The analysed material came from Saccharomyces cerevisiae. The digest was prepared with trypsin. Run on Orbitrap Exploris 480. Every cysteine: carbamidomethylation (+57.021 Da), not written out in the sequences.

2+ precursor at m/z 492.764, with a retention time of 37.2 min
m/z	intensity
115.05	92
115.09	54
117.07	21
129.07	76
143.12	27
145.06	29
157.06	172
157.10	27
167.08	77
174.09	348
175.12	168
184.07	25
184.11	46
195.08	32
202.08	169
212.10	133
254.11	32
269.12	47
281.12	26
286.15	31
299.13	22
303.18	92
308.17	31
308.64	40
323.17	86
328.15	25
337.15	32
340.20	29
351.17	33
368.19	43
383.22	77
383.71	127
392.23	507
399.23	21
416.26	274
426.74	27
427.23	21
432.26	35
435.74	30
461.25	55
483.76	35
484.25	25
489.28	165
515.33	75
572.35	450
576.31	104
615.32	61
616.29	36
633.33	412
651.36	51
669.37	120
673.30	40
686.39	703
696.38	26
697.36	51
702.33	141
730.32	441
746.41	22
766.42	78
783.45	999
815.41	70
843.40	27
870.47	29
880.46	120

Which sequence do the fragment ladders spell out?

Precursor at m/z 492.764 and 2+, hence neutral mass 983.513 Da.

y ladder, starting at 19.018 for water plus a proton, read from the C-terminus:
y1 175.12: +156.10 = R
y2 303.18: +128.06 = Q
y3 416.26: +113.08 = L/I
y4 515.33: +99.07 = V
y5 572.35: +57.02 = G
y6 686.39: +114.04 = N
y7 783.45: +97.06 = P
y8 870.47: +87.02 = S
Subtract the last y ion from the whole peptide (MH+): 114.05 = N

The b ladder begins at 1.007 (a proton) and is read from the N-terminus:
b2 202.08: +201.07 = a gap (could be N + S, in either order)
b3 299.13: +97.05 = P

With a calculated mass of 983.515 Da, NSPNGVIQR is the matched peptide. These steps cannot tell L from I.

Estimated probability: 99%
Labelled peaks: 157.10 is internal GV, 174.09 is a2, 175.12 is y1, 184.07 is b2-H2O, 184.11 is internal PN-CO, 202.08 is b2, 212.10 is internal PN, 269.12 is internal PNG, 281.12 is b3-H2O, 286.15 is y2-NH3, 299.13 is b3, 303.18 is y2, 368.19 is internal PNGV, 383.71 is y7-NH3++, 392.23 is y7++, 399.23 is y3-NH3, 416.26 is y3, 426.74 is y8-H2O++, 427.23 is y8-NH3++, 435.74 is y8++, 483.76 is p-H2O++, 484.25 is p-NH3++, 515.33 is y4, 572.35 is y5, 669.37 is y6-NH3, 686.39 is y6, 766.42 is y7-NH3, 783.45 is y7, 870.47 is y8